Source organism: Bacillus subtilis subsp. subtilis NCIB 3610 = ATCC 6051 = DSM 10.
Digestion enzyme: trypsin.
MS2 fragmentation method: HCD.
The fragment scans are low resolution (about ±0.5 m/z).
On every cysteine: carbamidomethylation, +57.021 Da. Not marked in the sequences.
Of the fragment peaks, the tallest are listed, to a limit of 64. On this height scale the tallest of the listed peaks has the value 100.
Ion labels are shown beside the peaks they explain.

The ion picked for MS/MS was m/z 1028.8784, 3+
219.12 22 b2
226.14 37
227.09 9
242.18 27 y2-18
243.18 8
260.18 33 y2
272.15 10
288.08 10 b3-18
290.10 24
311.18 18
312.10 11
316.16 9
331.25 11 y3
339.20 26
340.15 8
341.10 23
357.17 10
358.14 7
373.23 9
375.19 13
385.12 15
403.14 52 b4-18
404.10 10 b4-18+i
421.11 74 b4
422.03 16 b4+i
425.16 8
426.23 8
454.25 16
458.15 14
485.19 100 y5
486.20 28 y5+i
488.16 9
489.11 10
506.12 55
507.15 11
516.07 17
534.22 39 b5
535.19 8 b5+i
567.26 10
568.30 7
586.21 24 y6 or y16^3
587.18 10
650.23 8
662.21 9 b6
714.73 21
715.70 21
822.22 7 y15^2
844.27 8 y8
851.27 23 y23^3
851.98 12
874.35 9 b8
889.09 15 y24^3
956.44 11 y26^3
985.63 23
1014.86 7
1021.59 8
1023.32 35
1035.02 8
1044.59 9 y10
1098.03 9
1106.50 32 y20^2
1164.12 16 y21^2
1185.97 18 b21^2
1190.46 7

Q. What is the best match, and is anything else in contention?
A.
* MSSDLKPDQLLTIVDREVSLEETPGALK, probability 0.99

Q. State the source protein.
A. Putative quinone oxidoreductase YhfP (yhfP, O07615), residues 288 to 315.

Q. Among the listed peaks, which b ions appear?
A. b2, b4, b5, b6, b8 and b21.